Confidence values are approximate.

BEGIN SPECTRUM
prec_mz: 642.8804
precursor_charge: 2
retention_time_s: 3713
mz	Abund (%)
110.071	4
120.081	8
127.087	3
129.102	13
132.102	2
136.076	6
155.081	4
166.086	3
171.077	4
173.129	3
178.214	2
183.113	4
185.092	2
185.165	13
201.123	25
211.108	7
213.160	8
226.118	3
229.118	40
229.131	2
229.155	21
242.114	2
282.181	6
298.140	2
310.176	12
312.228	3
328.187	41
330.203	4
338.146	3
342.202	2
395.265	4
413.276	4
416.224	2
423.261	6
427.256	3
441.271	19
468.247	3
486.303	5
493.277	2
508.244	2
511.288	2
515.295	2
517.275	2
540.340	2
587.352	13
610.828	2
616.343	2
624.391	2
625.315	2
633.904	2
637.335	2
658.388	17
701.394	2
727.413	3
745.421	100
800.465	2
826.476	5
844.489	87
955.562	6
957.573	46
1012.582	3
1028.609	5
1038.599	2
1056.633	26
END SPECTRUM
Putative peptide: EVVIVSATRTPI (confident)
Monoisotopic mass: 1283.7449 Da; Protein match: Acetyl-CoA acetyltransferase, mitochondrial (ACAT1, P24752); Position in protein: 41-52; Observed mass: 1283.746 Da; Order not fixed by the main ion series: E1-V2
Fragment matches:
- y(1)+, 132.10
- y(2)+, 229.16
- y(3)+, 330.20
- y(4)+, 486.30
- y(5)+, 587.35
- y(6)+, 658.39
- y(7)+, 745.42
- y(8)+, 844.49
- y(9)+, 957.57
- y(10)+, 1056.63
- b(2)+, 229.12
- b(3)+, 328.19
- b(4)+, 441.27
- b(5)+, 540.34
- b(9)+, 955.56
- y(7)-H2O+, 727.41
- y(8)-H2O+, 826.48
- b(2)-H2O+, 211.11
- b(3)-H2O+, 310.18
- b(4)-H2O+, 423.26
- b(10)-H2O+, 1038.60
- a(2)+, 201.12
- a(4)+, 413.28
- int VI-CO, 185.17
- int VI, 213.16
- int VVI, 312.23
- int SATR, 416.22

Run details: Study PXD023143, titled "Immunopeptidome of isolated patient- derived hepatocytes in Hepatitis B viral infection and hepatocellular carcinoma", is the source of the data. The sample analysed here came from Homo sapiens. Recorded for this sample: extract: HLA-I bound peptides (immunoprecipitation). Take into account that no protease digestion was applied to these peptides. The instrument in this experiment was Orbitrap Fusion Lumos; ions were fragmented by HCD.